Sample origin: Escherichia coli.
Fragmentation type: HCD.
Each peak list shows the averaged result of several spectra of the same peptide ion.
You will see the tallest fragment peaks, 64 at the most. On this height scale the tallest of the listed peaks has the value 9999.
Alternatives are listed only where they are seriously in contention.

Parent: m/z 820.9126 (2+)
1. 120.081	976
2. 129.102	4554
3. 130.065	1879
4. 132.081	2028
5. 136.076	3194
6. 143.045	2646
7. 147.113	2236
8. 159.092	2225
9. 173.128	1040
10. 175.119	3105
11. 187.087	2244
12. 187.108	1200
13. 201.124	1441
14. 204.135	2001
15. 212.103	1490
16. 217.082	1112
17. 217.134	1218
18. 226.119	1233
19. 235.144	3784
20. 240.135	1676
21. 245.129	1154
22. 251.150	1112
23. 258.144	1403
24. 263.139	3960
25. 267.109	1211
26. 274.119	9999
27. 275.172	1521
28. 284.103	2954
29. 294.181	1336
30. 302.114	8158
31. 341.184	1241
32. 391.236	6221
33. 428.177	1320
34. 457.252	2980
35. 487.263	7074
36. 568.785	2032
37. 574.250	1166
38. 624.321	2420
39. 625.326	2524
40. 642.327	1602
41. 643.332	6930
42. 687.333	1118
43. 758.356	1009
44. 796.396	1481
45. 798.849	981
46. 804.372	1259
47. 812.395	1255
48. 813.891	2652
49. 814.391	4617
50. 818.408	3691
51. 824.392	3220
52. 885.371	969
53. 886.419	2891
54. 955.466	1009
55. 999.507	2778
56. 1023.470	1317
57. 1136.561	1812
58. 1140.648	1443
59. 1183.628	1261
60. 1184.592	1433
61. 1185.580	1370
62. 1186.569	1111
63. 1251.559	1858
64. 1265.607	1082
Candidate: YVIEHIQDWPANR
Assignment confidence: secure
Other possibilities: nothing close
Matched intensity: 29%; Cleavages seen: 9 of 12
Fragment ions:
643.33 → y5
263.14 → b2
235.14 → a2
136.08 → immonium Y
175.12 → y1
457.25 → y4
886.42 → y7
999.51 → y8
624.32 → b5-H2O
159.09 → immonium W
568.79 → y9^2+
1136.56 → y9
642.33 → b5
812.40 → precursor-NH3^2+
245.13 → b2-H2O
1265.61 → y10
758.36 → y6